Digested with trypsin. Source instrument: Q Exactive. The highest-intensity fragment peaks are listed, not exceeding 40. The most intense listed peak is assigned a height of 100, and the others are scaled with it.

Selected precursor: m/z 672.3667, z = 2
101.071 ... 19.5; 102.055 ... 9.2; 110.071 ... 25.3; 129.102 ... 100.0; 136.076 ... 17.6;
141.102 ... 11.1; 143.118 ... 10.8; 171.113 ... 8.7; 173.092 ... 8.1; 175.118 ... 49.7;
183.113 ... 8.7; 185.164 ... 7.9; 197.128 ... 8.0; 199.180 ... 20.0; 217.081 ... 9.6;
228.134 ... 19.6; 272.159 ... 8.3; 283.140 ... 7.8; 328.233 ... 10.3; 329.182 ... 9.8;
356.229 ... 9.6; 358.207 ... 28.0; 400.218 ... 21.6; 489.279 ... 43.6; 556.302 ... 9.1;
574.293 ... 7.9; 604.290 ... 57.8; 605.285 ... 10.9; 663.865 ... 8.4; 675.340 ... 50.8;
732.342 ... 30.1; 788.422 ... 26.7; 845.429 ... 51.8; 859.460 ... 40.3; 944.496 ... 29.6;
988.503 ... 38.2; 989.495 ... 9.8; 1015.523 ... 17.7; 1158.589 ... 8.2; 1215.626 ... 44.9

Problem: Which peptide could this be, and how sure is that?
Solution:
1) KGGIEAIADQVSR (firm, 99%)

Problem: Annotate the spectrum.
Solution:
101.071  imm Q
102.055  imm E
175.118  y1
328.233  a4
356.229  b4
489.279  y4
556.302  b6
675.340  y6
788.422  y7
859.460  y8
988.503  y9
1215.626  y12
Likely also present: AGVTAVIQPGGSMR/2 at m/z 672.36, with b3 228.134, b4 329.182, b5 400.218, y7 732.342, y8 845.429, y9 944.496